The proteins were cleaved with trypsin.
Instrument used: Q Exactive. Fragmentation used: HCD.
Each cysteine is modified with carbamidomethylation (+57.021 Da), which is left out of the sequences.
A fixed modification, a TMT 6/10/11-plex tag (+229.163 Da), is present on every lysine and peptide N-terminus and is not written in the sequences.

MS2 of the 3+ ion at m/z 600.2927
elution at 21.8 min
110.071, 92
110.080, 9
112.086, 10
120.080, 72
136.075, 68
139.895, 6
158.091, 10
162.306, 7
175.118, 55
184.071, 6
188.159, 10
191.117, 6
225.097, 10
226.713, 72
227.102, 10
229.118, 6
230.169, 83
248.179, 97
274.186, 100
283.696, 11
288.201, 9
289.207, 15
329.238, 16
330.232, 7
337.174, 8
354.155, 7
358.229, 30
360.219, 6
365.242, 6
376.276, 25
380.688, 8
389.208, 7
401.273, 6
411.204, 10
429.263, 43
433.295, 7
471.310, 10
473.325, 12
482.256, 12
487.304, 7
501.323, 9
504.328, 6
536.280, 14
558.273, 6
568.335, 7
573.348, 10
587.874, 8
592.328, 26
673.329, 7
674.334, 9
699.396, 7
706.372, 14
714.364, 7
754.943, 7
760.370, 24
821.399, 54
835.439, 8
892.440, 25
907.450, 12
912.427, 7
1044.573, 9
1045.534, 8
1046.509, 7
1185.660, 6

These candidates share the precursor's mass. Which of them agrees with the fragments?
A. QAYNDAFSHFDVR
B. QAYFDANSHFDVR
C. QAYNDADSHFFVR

QAYNDAFSHFDVR, choice A. The b and y ions that match come to 15 for A, 11 for B and 10 for C.

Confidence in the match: 0.99
Annotation: 175.118 [y1]; 274.186 [y2]; 389.208 [y3]; 536.280 [y4]; 673.329 [y5]; 337.174 [y5++]; 760.370 [y6]; 380.688 [y6++]; 907.450 [y7]; 358.229 [b1]; 429.263 [b2]; 592.328 [b3]; 706.372 [b4]; 821.399 [b5]; 892.440 [b6]; 158.091 [y1-NH3]; 330.232 [a1]; 401.273 [a2]; 225.097 [SH internal]; 110.071 [imm H]; 112.086 [imm R-NH3]; 120.080 [imm F]; 136.075 [imm Y]; 230.169 [cleaved tag]